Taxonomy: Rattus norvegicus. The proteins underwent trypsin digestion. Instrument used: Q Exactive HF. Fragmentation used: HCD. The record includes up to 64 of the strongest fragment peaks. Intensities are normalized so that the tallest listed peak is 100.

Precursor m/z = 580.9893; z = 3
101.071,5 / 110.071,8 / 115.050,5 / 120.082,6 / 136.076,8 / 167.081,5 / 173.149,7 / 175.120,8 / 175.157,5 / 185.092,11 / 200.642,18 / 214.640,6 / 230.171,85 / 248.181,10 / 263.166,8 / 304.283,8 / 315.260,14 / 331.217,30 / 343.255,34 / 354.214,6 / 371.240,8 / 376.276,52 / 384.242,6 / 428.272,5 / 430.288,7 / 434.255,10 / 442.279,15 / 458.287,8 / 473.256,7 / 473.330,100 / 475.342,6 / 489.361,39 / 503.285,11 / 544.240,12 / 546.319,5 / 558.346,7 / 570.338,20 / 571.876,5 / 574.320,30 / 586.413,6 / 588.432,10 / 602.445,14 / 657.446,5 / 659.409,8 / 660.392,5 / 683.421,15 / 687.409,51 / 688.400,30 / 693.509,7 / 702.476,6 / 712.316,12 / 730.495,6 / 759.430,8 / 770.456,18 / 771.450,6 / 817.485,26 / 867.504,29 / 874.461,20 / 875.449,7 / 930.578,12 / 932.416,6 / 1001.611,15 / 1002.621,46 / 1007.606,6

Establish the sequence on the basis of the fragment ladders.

Taking the precursor at m/z 580.9893 with its charge of 3+, we get a neutral mass of 1739.946 Da.

y series (read from the C-terminus; start 19.018, water plus a proton):
y1 175.120: +156.102 = R
y3 371.240: +196.120 = a gap that fits P + V (order open)
y4 442.279: +71.039 = A
y5 570.338: +128.059 = Q
y6 683.421: +113.083 = L/I
y7 770.456: +87.035 = S
y8 867.504: +97.048 = P
The gap from the last y ion to the whole peptide (MH+) is 873.45, which corresponds to an unread stretch

b ions: N-terminus first, starting mass one proton (1.007):
b1 331.217: +330.210 = T with the terminal +229.16
b2 428.272: +97.055 = P
b4 688.400: +260.128 = a gap that fits L/I + M(+15.99), or P + Y (order open)
b5 759.430: +71.030 = A
b6 874.461: +115.031 = D

Result: [TMT6plex]-TP(260.128 Da)ADPSLQA(196.120 Da)R, incomplete where a mass is shown. Leu and Ile weigh the same, so both are written L.

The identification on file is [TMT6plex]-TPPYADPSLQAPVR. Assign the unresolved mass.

The gap of 260.128 is PY, calculated 260.116.
The gap of 196.120 is PV, calculated 196.121.
Whole peptide: calculated 1739.941 Da, measured 1739.946.

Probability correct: 99%
Fragment annotation: 101.071 immonium Q; 136.076 immonium Y; 175.120 y1; 230.171 cleaved tag; 331.217 b1; 354.214 y3-NH3; 371.240 y3; 428.272 b2; 434.255 y8++; 442.279 y4; 544.240 PPYAD internal; 570.338 y5; 660.392 a4; 683.421 y6; 688.400 b4; 759.430 b5; 770.456 y7; 867.504 y8; 874.461 b6